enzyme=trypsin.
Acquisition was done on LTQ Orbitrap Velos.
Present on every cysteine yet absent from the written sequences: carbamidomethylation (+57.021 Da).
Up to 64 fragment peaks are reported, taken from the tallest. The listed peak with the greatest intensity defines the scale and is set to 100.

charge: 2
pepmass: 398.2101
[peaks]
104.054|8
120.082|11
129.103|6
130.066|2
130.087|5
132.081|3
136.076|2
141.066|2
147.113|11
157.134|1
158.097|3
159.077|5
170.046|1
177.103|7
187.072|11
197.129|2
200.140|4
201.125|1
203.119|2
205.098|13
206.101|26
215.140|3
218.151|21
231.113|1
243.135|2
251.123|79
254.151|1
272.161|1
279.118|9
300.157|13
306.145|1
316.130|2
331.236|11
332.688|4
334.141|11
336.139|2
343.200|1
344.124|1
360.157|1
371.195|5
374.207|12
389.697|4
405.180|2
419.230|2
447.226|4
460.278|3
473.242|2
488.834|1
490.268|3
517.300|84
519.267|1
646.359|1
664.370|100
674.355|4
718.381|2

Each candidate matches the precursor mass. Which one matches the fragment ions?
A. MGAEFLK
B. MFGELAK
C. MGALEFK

Answer: B (MFGELAK).

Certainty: confident
Fragment matches: 664.370 [y6] | 517.300 [y5] | 251.123 [a2] | 218.151 [y2] | 205.098 [int(FG)] | 300.157 [int(GEL)] | 147.113 [y1] | 187.072 [int(GE)] | 120.082 [Imm-F] | 334.141 [int(FGE)] | 331.236 [y3] | 279.118 [b2] | 104.054 [Imm-M] | 177.103 [int(FG-CO)] | 129.103 [y1-H2O] | 371.195 [int(GELA)] | 130.087 [y1-NH3] | 159.077 [int(GE-CO)] | 389.697 [prec-NH3(2+)] | 332.688 [y6(2+)] | 200.140 [y2-H2O] | 447.226 [int(FGEL)] | 460.278 [y4] | 215.140 [int(EL-CO)] | 243.135 [int(EL)] | 316.130 [int(FGE-H2O)] | 336.139 [b3] | 201.125 [y2-NH3] | 646.359 [y6-H2O]